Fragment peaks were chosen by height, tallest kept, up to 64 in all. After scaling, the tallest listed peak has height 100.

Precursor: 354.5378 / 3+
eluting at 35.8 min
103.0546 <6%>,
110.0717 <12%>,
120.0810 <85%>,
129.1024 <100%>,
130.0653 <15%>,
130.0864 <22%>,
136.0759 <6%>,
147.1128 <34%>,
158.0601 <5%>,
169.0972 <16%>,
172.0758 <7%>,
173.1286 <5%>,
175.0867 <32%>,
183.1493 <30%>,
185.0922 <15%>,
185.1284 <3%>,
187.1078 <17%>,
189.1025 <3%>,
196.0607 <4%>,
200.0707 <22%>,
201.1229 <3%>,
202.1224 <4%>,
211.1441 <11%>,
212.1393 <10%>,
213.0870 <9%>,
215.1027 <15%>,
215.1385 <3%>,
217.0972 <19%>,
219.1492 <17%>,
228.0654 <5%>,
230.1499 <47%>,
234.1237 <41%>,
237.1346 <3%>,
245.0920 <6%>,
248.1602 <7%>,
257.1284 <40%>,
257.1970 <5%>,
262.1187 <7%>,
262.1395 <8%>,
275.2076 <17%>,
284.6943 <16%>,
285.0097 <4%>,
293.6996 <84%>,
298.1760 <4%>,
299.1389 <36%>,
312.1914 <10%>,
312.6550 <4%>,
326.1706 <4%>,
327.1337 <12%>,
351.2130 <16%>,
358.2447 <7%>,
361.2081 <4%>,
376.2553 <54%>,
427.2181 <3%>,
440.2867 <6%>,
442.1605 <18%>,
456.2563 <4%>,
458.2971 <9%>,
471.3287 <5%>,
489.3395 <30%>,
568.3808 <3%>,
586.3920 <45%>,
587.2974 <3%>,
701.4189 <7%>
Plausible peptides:
  NFVDPITKK, 0.99
PTMs: none | Elemental formula: C49H80N12O14 | Monoisotopic mass: 1060.5917 Da | Precursor mass error: -0.1 ppm | Explained intensity: 69% | Backbone bonds with an ion: 7 of 8 | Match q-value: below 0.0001 | Protein match: Desmoplakin (Dsp, E9Q557) | Residues: 2183-2191 | Protein's organism: Mus musculus | Precursor neutral mass: 1060.592 Da
Interpreted peaks: 147.11 is y(1), 275.21 is y(2), 376.26 is y(3), 489.34 is y(4), 586.39 is y(5), 293.70 is y(5)(2+), 701.42 is y(6), 351.21 is y(6)(2+), 262.12 is b(2), 129.10 is y(1)-H2O, 130.09 is y(1)-NH3, 257.20 is y(2)-H2O, 358.24 is y(3)-H2O, 471.33 is y(4)-H2O, 568.38 is y(5)-H2O, 284.69 is y(5)-H2O(2+), 245.09 is b(2)-NH3, 234.12 is a(2), 183.15 is int PI-CO, 185.09 is int DP-CO, 187.11 is int VD-CO, 211.14 is int PI, 212.14 is int TK-H2O, 213.09 is int DP, 215.10 is int VD, 215.14 is int IT, 230.15 is int TK, 312.19 is int PIT, 326.17 is int DPI, 427.22 is int DPIT, 440.29 is int PITK, 120.08 is immonium F

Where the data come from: In terms of species, the sample is from Mus musculus. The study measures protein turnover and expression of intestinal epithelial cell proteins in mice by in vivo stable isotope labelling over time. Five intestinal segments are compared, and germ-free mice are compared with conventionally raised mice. Conditions of this sample: fraction: SAX fraction pH 11. The sample was digested using trypsin. For these spectra the fragmentation method was HCD.